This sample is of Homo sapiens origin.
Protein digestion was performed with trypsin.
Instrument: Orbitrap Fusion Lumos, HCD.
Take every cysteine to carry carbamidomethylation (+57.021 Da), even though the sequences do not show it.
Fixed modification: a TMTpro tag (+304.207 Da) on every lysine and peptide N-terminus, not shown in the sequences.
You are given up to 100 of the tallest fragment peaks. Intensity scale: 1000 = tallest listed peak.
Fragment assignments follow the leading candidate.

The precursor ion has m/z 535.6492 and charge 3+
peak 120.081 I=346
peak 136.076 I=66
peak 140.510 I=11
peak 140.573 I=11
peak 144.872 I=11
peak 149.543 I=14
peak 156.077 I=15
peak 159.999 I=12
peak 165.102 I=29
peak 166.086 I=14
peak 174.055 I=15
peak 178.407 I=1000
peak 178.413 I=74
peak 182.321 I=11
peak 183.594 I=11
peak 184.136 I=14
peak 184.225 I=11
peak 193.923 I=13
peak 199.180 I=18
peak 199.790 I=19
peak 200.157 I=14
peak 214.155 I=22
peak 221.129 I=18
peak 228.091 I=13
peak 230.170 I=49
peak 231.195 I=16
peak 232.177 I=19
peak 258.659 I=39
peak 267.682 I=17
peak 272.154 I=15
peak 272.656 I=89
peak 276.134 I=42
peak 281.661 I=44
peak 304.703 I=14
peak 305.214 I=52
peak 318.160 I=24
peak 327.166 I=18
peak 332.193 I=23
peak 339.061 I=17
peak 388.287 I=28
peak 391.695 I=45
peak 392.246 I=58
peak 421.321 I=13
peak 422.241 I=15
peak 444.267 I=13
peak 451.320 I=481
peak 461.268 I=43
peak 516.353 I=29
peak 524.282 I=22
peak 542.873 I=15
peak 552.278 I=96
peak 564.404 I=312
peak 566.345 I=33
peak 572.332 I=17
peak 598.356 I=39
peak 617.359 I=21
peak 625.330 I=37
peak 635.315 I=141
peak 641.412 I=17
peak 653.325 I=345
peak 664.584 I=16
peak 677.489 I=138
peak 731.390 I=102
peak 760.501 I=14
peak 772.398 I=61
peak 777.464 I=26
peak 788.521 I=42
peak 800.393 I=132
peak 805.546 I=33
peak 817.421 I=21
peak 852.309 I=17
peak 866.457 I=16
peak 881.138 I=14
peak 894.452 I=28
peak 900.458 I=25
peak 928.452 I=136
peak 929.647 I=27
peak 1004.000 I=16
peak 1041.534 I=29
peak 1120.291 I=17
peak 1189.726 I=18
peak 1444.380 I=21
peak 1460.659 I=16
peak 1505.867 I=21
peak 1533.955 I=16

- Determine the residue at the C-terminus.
  Residue: lysine (K).

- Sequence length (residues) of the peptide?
  Number of residues: 8.

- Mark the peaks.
  120.081 [imm F], 276.134 [internal-FQ], 305.214 [tag ion], 392.246 [b1], 451.320 [y1], 524.282 [a2], 552.278 [b2], 564.404 [y2], 625.330 [a3], 635.315 [b3-H2O], 653.325 [b3], 677.489 [y3], 772.398 [a4], 788.521 [y4-NH3], 800.393 [b4], 805.546 [y4], 900.458 [a5], 928.452 [b5], 1041.534 [b6]

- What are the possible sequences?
  SCTFQLLK - 99%

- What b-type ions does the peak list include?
  b1, b2, b3, b4, b5 and b6.